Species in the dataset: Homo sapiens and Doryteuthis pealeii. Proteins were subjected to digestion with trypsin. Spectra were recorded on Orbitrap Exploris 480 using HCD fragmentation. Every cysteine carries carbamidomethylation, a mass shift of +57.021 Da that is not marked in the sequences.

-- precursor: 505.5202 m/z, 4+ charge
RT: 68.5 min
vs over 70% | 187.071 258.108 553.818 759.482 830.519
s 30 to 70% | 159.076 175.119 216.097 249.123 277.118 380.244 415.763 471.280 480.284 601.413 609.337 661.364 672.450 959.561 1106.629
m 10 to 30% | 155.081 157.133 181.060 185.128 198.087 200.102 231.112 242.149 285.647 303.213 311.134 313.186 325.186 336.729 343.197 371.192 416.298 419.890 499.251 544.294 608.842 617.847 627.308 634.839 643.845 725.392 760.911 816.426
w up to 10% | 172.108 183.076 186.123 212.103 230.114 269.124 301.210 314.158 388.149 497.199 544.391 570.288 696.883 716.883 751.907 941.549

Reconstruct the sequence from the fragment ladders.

The neutral mass is 2018.052 Da for the 4+ precursor at m/z 505.5202.

Stepping through the y ions from the C-terminus, beginning from water plus a proton (19.018):
y1 175.119: +156.101 = R
y2 303.213: +128.094 = K
y3 416.298: +113.085 = L/I
y4 544.391: +128.093 = K
y5 601.413: +57.022 = G
y6 672.450: +71.037 = A
y7 759.482: +87.032 = S
y8 830.519: +71.037 = A
y9 959.561: +129.042 = E
y10 1106.629: +147.068 = F
From the last y ion to the whole peptide (MH+): 912.43 = a gap that this step does not resolve

The b series is read from the N-terminus and starts from a proton (1.007):
b(n) 187.071: +186.064 = a mass that would fit W, or A + D, or E + G
b(n) 258.108: +71.037 = A
b(n) 371.192: +113.084 = L/I
b(n) 499.251: +128.059 = Q
b(n) 570.288: +71.037 = A
b(n) 627.308: +57.020 = G

Between the cleavages of b 627.308 and y 1106.629, by the precursor mass: 286.13 = a gap that this step does not resolve

Together the steps give [186.064]ALQAG[286.13]FEASAGKLKR, with each open stretch written as its mass. Leu and Ile weigh the same, so both are written L.

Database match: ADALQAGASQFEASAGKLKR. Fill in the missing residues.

186.064: AD, 186.064 by calculation
286.13: ASQ, 286.128 by calculation
Whole peptide: calculated 2018.055 Da, measured 2018.052.

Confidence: 99%
Peak annotations:
- 157.133: int(AL-CO)
- 159.076: a2
- 172.108: int(QA-CO)
- 175.119: y1
- 185.128: int(AL)
- 186.123: int(GK)
- 187.071: b2
- 198.087: int(SQ-H2O)
- 200.102: int(QA)
- 216.097: int(SQ)
- 230.114: a3
- 242.149: int(LQ)
- 249.123: int(FE-CO)
- 258.108: b3
- 277.118: int(FE)
- 301.210: y5²⁺
- 303.213: y2
- 313.186: int(ALQ)
- 336.729: y6²⁺
- 343.197: a4
- 371.192: b4
- 380.244: y7²⁺
- 415.763: y8²⁺
- 416.298: y3
- 471.280: y9-H2O²⁺
- 480.284: y9²⁺
- 499.251: b5
- 544.391: y4
- 553.818: y10²⁺
- 570.288: b6
- 601.413: y5
- 608.842: y11-H2O²⁺
- 609.337: y11-NH3²⁺
- 617.847: y11²⁺
- 627.308: b7
- 661.364: y12²⁺
- 672.450: y6
- 696.883: y13²⁺
- 716.883: y14-NH3²⁺
- 725.392: y14²⁺
- 751.907: y15-H2O²⁺
- 759.482: y7
- 760.911: y15²⁺
- 816.426: y16-NH3²⁺
- 830.519: y8
- 941.549: y9-H2O
- 959.561: y9
- 1106.629: y10